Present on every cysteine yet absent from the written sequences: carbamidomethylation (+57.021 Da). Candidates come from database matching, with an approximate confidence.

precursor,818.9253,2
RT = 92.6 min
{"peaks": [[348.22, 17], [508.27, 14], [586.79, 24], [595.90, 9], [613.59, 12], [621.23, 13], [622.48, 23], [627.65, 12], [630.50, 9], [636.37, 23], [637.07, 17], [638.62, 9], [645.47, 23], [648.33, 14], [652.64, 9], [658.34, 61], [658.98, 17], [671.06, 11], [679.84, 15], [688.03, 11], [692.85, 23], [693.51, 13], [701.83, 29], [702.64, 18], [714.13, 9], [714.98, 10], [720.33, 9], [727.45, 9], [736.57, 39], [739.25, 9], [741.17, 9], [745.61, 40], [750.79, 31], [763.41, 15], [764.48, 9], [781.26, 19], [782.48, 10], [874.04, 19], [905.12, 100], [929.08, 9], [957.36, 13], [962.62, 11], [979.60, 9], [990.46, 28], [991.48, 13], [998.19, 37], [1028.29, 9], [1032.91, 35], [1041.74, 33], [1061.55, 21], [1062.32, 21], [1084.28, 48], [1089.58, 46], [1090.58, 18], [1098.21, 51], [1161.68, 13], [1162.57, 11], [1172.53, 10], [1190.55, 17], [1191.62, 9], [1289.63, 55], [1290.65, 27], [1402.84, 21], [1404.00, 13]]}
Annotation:
348.22 y3 +LSE
508.27 b4
763.41 b7 +GPT
990.46 b10 +GGI
1089.58 b11 +V
1190.55 b12 +T
595.90 b12++
1289.63 b13 +V
1402.84 b14 +L
745.61 b15++ +S
1172.53 b12-H2O
1061.55 a11
764.48 b7 isotope
991.48 b10 isotope
1090.58 b11 isotope
1191.62 b12 isotope
1290.65 b13 isotope
1404.00 b14 isotope
Candidate: KTYDGPTGGIVTVLSE, 0.99
Modified residues: none | Precursor error: +0.3 ppm | Intensity explained: 28% | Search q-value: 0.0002 | Source protein: Fatty acid synthase subunit beta (fas1, Q9UUG0) | Species: Schizosaccharomyces pombe

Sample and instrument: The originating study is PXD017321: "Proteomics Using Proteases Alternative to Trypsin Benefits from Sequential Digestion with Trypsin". Species: Schizosaccharomyces pombe OY26. The instrument in this experiment was LTQ Orbitrap Elite; ions were fragmented by CID. MS2 resolution: low (0.5 m/z tolerance).